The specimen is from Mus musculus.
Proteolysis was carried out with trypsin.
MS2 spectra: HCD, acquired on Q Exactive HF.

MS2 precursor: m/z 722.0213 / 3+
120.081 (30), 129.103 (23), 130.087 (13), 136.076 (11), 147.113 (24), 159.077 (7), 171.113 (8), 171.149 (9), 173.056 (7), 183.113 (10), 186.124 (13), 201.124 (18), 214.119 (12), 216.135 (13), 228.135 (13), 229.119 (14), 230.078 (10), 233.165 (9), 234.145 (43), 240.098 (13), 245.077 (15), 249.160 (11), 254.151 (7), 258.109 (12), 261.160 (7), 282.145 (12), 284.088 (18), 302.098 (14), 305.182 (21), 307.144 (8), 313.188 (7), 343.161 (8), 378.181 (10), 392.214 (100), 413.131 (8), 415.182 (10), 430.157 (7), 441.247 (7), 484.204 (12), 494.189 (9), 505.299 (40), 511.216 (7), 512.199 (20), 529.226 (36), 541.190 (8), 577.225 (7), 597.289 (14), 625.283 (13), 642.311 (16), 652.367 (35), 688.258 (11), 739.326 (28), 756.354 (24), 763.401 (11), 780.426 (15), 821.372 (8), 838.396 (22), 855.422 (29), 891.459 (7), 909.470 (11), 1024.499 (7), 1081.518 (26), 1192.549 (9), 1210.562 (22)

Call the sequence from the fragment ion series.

Precursor neutral mass is 2163.042 Da (m/z 722.0213, charge state 3+).

Series: y; read from: C-terminus; start: water plus a proton (19.018):
y1 147.113: +128.095 = K
y2 234.145: +87.032 = S
y3 305.182: +71.037 = A
y4 392.214: +87.032 = S
y5 505.299: +113.085 = L/I
y6 652.367: +147.068 = F
y7 780.426: +128.059 = Q
y8 909.470: +129.044 = E
y9 1024.499: +115.029 = possibly D
y10 1081.518: +57.019 = G
y11 1210.562: +129.044 = E
Step from the last y ion to MH+: 953.49 = a gap, not read here

For the b series, read from the N-terminus and start from a proton (1.007):
b2 171.113: +170.106 = a gap that could be A + V, or G + L/I
b4 415.182: +244.069 = a gap that could be D + E, or M(+15.99) + P
b5 529.226: +114.044 = N
b6 642.311: +113.085 = L/I
b7 756.354: +114.043 = N
b8 855.422: +99.068 = V

Joining the ladders at b 855.422 and y 1210.562: 99.07 = V

What the steps support is [gap 170.106][gap 244.069]NLNVVEG[gap 115.029]EQFLSASK; they leave the rest open. Leu and Ile weigh the same, so both are written L.

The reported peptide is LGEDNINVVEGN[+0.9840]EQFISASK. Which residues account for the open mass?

Gap 170.106 -> LG (170.106)
Gap 244.069 -> ED (244.070)
Gap 115.029 -> N[+0.9840] (115.027)
Calculated mass 2163.033 Da; observed 2163.042 Da.

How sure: confident, 99%
Annotation: 120.08 is immonium F, 129.10 is y1-H2O, 130.09 is y1-NH3, 147.11 is y1, 159.08 is internal-SA, 171.11 is b2, 173.06 is internal-GN[+0.9840], 183.11 is internal-IS-H2O, 186.12 is internal-NV-CO, 201.12 is internal-IS, 214.12 is internal-NV, 216.14 is y2-H2O, 228.14 is internal-NI, 229.12 is internal-VE, 230.08 is internal-DN, 233.17 is internal-FI-CO, 234.15 is y2, 240.10 is internal-EQ-H2O, 245.08 is internal-ED, 258.11 is internal-EQ, 261.16 is internal-FI, 282.15 is b3-H2O, 284.09 is internal-GED-H2O, 302.10 is internal-GED, 305.18 is y3, 313.19 is internal-NVV, 343.16 is internal-DNI, 392.21 is y4, 415.18 is b4, 430.16 is internal-GN[+0.9840]EQ, 441.25 is internal-NINV, 505.30 is y5, 511.22 is b5-H2O, 512.20 is b5-NH3, 529.23 is b5, 625.28 is b6-NH3, 642.31 is b6, 652.37 is y6, 739.33 is b7-NH3, 756.35 is b7, 763.40 is y7-NH3, 780.43 is y7, 838.40 is b8-NH3, 855.42 is b8, 891.46 is y8-H2O, 909.47 is y8, 1024.50 is y9, 1081.52 is y10, 1192.55 is y11-H2O, 1210.56 is y11